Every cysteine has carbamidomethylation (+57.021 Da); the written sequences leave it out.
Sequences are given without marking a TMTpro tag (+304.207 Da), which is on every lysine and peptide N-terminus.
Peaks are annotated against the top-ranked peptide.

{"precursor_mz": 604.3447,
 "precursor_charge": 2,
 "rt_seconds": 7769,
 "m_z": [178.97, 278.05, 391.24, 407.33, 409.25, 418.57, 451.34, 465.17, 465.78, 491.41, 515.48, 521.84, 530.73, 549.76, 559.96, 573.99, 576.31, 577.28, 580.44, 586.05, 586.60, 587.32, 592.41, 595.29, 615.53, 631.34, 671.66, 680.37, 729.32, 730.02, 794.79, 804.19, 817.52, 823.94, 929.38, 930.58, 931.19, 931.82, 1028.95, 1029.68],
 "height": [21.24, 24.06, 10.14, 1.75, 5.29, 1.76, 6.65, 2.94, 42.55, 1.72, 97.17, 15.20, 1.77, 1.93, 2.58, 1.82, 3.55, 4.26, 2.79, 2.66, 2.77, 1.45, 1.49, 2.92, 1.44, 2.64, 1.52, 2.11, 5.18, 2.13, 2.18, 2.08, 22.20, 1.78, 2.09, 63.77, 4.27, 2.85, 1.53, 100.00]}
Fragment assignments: y1 178.97 | y2 278.05 | y3 391.24 | y4 577.28 | precursor-H2O++ 595.29 | b3 631.34 | b4 817.52 | b5 930.58 | b6 1029.68
Sequences that fit: {"VNLWLVC": 0.99}
Modifications: only the fixed ones
Theoretical neutral mass: 1206.6756 Da
Precursor error: -0.6 ppm
Protein match: Unconventional myosin-VI (Myo6, Q64331)
Neutral mass: 1206.675 Da
Specificity: one end was not made by the enzyme
Order not shown by the fragments: V1-L3

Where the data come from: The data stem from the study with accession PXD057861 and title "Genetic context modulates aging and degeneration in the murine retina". The sample under study is from Mus musculus. Conditions of this sample: material: retina; mixed conditions: nine mouse strains at 4, 12 and 18 months, both sexes, plus pooled carrier channel. The peptides come from proteins digested with trypsin. Instrument: Orbitrap Eclipse; fragmentation: CID. Fragment tolerance: 0.5 m/z.